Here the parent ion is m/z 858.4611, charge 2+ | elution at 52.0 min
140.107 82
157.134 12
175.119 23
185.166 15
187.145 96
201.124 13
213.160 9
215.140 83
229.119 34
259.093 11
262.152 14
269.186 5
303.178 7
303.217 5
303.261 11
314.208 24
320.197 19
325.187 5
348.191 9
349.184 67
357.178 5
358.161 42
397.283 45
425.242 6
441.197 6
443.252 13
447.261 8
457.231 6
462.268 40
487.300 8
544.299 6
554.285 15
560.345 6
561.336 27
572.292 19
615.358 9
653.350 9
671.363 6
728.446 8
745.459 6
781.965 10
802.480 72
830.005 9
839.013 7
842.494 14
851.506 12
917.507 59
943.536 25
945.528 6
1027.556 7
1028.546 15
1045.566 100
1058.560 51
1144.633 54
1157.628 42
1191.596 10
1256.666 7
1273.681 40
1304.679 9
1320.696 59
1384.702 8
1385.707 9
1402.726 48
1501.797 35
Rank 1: TIVEEVQDGK[Propionyl]VISSR (prob. 0.90)
Theoretical neutral mass: 1714.9101 Da
Intensity explained: 70%
Cleavages seen: 13 of 14
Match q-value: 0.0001
Source protein: Keratin, type I cytoskeletal 17 (KRT17, Q04695)
Position in protein: 410-424
Protein's organism: Homo sapiens
Residues the ladder does not order: T1-I2
Assigned peaks:
175.119: y1
185.166: int(IV-CO)
187.145: a2
201.124: int(IS)
213.160: int(IV)
215.140: b2
229.119: int(VE)
259.093: int(EE)
262.152: y2
314.208: b3
349.184: y3
357.178: int(EVQ)
358.161: int(VEE)
397.283: int(K[Propionyl]VI)
425.242: b4-H2O
443.252: b4
457.231: int(VEEV)
462.268: y4
544.299: a5
554.285: b5-H2O
561.336: y5
572.292: b5
653.350: b6-H2O
671.363: b6
745.459: y6
802.480: y7
917.507: y8
1027.556: y9-H2O
1028.546: y9-NH3
1045.566: y9
1144.633: y10
1273.681: y11
1384.702: y12-H2O
1385.707: y12-H2O 13C
1402.726: y12
1501.797: y13

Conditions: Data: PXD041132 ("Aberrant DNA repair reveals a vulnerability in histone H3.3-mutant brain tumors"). The biological material was derived from Homo sapiens. The sample: strain: U2OS; material: cells (histone gel bands from total extract). Protease for the digest: trypsin. Instrument: Q Exactive HF, HCD.